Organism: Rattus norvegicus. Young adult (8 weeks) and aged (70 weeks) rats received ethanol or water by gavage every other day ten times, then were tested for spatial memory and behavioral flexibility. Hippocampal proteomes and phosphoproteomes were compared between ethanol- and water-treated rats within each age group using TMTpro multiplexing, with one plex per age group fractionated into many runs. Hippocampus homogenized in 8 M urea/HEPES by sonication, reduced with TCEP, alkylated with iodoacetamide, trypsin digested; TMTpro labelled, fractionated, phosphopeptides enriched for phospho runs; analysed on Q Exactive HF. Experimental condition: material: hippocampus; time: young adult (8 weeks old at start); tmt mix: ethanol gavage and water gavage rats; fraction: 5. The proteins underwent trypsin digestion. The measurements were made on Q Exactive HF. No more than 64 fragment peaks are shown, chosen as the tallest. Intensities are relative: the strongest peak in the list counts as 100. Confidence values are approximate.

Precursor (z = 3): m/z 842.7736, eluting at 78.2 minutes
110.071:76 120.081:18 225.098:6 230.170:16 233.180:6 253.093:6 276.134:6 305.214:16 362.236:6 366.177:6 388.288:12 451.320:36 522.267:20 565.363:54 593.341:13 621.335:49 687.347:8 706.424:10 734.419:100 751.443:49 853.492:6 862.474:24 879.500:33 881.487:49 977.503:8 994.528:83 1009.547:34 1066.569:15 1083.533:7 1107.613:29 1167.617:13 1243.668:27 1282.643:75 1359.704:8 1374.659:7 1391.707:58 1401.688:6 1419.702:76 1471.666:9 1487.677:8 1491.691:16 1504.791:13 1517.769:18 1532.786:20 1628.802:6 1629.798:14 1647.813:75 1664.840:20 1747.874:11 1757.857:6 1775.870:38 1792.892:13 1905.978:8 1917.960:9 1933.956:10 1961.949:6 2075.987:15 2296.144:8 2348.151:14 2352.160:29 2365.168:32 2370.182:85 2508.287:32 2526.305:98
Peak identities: 451.320 -> y1 +K(tmtpro); 565.363 -> y2 +N; 751.443 -> y3 +W; 879.500 -> y4 +Q; 994.528 -> y5 +D; 1107.613 -> y6 +I; 1359.704 -> y8 +DH; 1517.769 -> y10 +GT; 1792.892 -> y12 +FQ; 1905.978 -> y13 +I; 362.236 -> b1 +(tmtpro)-G; 522.267 -> b2 +C(cam); 621.335 -> b3 +V; 734.419 -> b4 +I; 881.487 -> b5 +F; 1009.547 -> b6 +Q; 1066.569 -> b7 +G; 1167.617 -> b8 +T; 1282.643 -> b9 +D; 1419.702 -> b10 +H; 1532.786 -> b11 +I; 1647.813 -> b12 +D; 1775.870 -> b13 +Q; 1961.949 -> b14 +W; 2075.987 -> b15 +N; 862.474 -> y4-17; 977.503 -> y5-17; 1628.802 -> y11-17; 1401.688 -> b10-18; 1629.798 -> b12-18; 1757.857 -> b13-18; 593.341 -> a3; 706.424 -> a4; 853.492 -> a5; 1391.707 -> a10; 1504.791 -> a11; 1747.874 -> a13; 1933.956 -> a14; 2526.305 -> precursor; 225.098 -> int(DH-28); 253.093 -> int(DH); 276.134 -> int(FQ); 366.177 -> int(DHI); 110.071 -> H immonium; 120.081 -> F immonium; 305.214 -> cleaved tag
Assignment: (tmtpro)-GC(cam)VIFQGTDHIDQWNK(tmtpro), probability 0.99
Modifications: a TMTpro tag on the N-terminus, carbamidomethylation on C2 and a TMTpro tag on K16; Monoisotopic mass: 2525.2982 Da; Mass error: +0.3 ppm; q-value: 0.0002; From protein: Mitogen-activated protein kinase 9 (Mapk9, P49186); Neutral mass: 2525.299 Da; Residues whose order the peaks leave open: none